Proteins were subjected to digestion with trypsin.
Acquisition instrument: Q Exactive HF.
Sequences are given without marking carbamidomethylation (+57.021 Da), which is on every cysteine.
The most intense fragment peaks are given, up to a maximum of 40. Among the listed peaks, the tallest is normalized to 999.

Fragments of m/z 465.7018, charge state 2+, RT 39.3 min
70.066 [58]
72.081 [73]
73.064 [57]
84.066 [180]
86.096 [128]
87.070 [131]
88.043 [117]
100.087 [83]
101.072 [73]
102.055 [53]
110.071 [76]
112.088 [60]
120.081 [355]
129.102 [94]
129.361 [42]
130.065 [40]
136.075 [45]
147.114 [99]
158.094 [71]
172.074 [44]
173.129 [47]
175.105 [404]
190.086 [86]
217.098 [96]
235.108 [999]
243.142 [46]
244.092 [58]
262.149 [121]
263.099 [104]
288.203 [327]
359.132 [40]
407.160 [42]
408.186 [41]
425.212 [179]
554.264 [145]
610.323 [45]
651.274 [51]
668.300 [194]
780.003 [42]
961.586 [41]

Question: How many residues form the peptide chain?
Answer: Its length is 7 residues.

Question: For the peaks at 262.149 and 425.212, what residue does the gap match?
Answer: Between the peaks lies a gap of 163.063, matching tyrosine (Y), for which the residue mass is 163.063.

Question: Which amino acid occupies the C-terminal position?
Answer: That is arginine (R).

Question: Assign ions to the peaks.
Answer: 262.149 (y(2)+), 425.212 (y(3)+), 554.264 (y(4)+), 668.300 (y(5)+), 408.186 (y(6)++), 263.099 (b(2)+), 158.094 (y(1)-NH3+), 651.274 (y(5)-NH3+), 359.132 (b(3)-H2O+), 235.108 (a(2)+), 244.092 (int(NE)), 102.055 (imm(E)), 112.088 (imm(R-NH3)), 120.081 (imm(F)), 136.075 (imm(Y))

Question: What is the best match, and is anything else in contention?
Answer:
1) DFNEYSR - 99%